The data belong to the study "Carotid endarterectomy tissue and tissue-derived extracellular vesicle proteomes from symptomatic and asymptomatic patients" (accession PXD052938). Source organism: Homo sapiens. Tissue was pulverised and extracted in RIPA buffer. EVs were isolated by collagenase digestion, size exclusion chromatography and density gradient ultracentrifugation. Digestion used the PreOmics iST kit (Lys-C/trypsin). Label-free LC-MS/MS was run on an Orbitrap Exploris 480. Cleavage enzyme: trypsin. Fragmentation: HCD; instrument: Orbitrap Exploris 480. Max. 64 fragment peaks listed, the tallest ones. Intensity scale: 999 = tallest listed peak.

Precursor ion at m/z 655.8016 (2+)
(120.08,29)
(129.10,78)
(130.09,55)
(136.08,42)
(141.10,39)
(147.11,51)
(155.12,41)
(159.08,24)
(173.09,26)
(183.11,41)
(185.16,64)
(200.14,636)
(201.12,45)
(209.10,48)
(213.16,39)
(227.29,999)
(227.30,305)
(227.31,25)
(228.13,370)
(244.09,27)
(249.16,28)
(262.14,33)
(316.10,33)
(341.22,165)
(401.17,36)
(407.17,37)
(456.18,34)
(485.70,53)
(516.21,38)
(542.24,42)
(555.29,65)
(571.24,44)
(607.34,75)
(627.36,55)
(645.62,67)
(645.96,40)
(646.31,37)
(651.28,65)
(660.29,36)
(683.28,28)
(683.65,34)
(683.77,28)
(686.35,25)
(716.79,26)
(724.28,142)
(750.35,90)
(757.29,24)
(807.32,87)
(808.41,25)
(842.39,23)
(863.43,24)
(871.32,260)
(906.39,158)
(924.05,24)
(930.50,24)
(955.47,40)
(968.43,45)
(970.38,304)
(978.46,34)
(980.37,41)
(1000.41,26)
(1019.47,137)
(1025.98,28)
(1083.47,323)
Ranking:
  NIIVM[+15.9949]GEM[+15.9949]EDK (firm, 99%)
Monoisotopic mass: 1309.5894 Da | Precursor error: -0.6 ppm | Intensity explained: 51% | Backbone bonds with an ion: 6 of 10 | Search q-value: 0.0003 | Stretches of unproven order: N1-I2, G6-E9
Fragment ions:
(120.08,29) = n/a
(129.10,78) = y1-18
(130.09,55) = y1-17
(136.08,42) = n/a
(141.10,39) = n/a
(147.11,51) = y1
(155.12,41) = n/a
(159.08,24) = n/a
(173.09,26) = n/a
(183.11,41) = n/a
(185.16,64) = internal IV-28
(200.14,636) = a2
(201.12,45) = n/a
(209.10,48) = n/a
(213.16,39) = internal IV
(227.29,999) = n/a
(227.30,305) = n/a
(227.31,25) = n/a
(228.13,370) = b2
(244.09,27) = n/a
(249.16,28) = n/a
(262.14,33) = y2
(316.10,33) = n/a
(341.22,165) = b3
(401.17,36) = n/a
(407.17,37) = n/a
(456.18,34) = n/a
(485.70,53) = y8^2
(516.21,38) = n/a
(542.24,42) = y9^2
(555.29,65) = n/a
(571.24,44) = n/a
(607.34,75) = n/a
(627.36,55) = n/a
(645.62,67) = n/a
(645.96,40) = n/a
(646.31,37) = n/a
(651.28,65) = n/a
(660.29,36) = y6-64
(683.28,28) = n/a
(683.65,34) = n/a
(683.77,28) = n/a
(686.35,25) = n/a
(716.79,26) = n/a
(724.28,142) = y6
(750.35,90) = n/a
(757.29,24) = n/a
(807.32,87) = y7-64
(808.41,25) = n/a
(842.39,23) = n/a
(863.43,24) = n/a
(871.32,260) = y7
(906.39,158) = y8-64
(924.05,24) = n/a
(930.50,24) = n/a
(955.47,40) = n/a
(968.43,45) = n/a
(970.38,304) = y8
(978.46,34) = n/a
(980.37,41) = n/a
(1000.41,26) = n/a
(1019.47,137) = y9-64
(1025.98,28) = n/a
(1083.47,323) = y9